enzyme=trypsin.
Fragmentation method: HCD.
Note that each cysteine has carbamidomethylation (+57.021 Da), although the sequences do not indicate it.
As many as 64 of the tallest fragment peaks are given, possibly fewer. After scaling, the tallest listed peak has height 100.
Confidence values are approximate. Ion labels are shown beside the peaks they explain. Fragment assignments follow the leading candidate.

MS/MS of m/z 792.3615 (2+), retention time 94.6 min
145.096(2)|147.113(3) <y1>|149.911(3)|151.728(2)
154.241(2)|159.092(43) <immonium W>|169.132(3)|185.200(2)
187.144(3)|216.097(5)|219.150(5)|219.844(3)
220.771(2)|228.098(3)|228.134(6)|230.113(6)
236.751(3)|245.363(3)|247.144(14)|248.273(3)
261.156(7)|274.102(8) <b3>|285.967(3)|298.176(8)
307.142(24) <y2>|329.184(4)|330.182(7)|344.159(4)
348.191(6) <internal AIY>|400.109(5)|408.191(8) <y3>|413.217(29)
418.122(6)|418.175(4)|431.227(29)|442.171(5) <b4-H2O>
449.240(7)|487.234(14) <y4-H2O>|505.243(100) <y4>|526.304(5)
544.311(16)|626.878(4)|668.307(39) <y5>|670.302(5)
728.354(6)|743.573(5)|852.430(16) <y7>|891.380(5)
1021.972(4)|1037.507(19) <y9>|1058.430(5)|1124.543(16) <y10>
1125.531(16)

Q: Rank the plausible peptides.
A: DGTWSGQAIYPTCK
Est. probability: 0.99

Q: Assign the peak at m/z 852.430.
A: m/z: 852.430 | Ion: y7 | Description: the last 7 residues (AIYPTCK), charge 1+